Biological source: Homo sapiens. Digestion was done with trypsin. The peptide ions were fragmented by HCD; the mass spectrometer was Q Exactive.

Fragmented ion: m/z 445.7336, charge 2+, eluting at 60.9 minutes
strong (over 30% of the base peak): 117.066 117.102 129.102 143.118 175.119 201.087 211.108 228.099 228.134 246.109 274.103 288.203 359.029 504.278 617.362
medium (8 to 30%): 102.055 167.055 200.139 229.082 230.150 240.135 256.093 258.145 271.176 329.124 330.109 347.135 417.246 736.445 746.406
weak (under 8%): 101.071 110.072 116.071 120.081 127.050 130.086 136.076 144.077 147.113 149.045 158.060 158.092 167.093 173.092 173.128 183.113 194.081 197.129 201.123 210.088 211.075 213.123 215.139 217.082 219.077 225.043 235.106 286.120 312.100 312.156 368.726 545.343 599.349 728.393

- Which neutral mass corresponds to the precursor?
  By the relation M = (m/z − 1.00728) × 2, M is 889.453 Da.

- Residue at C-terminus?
  R = arginine.

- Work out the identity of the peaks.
  - y1, 175.119
- y2, 288.203
- y3, 417.246
- y4, 504.278
- y5, 617.362
- y6, 746.406
- b2, 274.103
- y1-NH3, 158.092
- y2-NH3, 271.176
- y5-H2O, 599.349
- y6-H2O, 728.393
- b2-H2O, 256.093
- a1, 117.066
- a2, 246.109
- internal-IS-CO, 173.128
- internal-IS-H2O, 183.113
- internal-IS, 201.123
- internal-SE, 217.082
- imm(E), 102.055

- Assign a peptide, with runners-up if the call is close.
  [+57.0215]-SEISELR (85%)

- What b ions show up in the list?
  b2.

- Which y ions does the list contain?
  y1, y2, y3, y4, y5 and y6.